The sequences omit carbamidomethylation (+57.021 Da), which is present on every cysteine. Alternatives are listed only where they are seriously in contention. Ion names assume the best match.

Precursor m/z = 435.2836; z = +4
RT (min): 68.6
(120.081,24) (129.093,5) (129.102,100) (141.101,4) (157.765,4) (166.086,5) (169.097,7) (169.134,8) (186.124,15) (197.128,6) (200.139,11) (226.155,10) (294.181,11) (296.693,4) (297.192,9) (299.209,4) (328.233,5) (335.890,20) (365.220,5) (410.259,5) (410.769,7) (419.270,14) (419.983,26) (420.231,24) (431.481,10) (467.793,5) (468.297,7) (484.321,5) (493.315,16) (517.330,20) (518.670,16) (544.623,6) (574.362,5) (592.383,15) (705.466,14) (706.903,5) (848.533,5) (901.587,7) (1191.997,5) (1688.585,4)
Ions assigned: {"166.086": "y1 +F", "294.181": "y2 +K", "365.220": "y3 +A", "493.315": "y4 +K", "592.383": "y5 +V", "296.693": "y5++", "705.466": "y6 +I", "901.587": "y8 +PV", "186.124": "b2 +GK", "484.321": "b5 +GKL", "419.270": "b8++ +PKQ", "467.793": "b9++ +P", "517.330": "b10++ +V", "169.097": "b2-NH3", "410.259": "b8-H2O++", "299.209": "int(GKL)", "328.233": "int(KAK)", "120.081": "imm F"}
Candidate: GKGKLPKQPVIVKAKF (prob. 99%)
Modified residues: none
Elemental formula: C83H144N22O18
Theoretical neutral mass: 1737.1029 Da
Matched intensity: 38%
Bonds covered: 10 of 15
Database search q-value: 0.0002
Source protein: Large ribosomal subunit protein uL15 (RPL27A, P46776)
Observed mass: 1737.105 Da
Order not shown by the fragments: G1-K2, G3-L5, P6-Q8

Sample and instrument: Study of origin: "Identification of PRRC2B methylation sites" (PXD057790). organism=Homo sapiens. The study asks whether arginines in the RG-rich regions of the human RNA-binding protein PRRC2B are methylated. HA-tagged PRRC2B was immunoprecipitated from transfected HEK 293T cells, digested with chymotrypsin and analysed by LC-MS/MS to map methylated arginines. Conditions of this sample: strain: HEK 293T; extract: chymotrypsin digest. The protein sample was treated with chymotrypsin for digestion. Spectra from Q Exactive, fragmentation method HCD.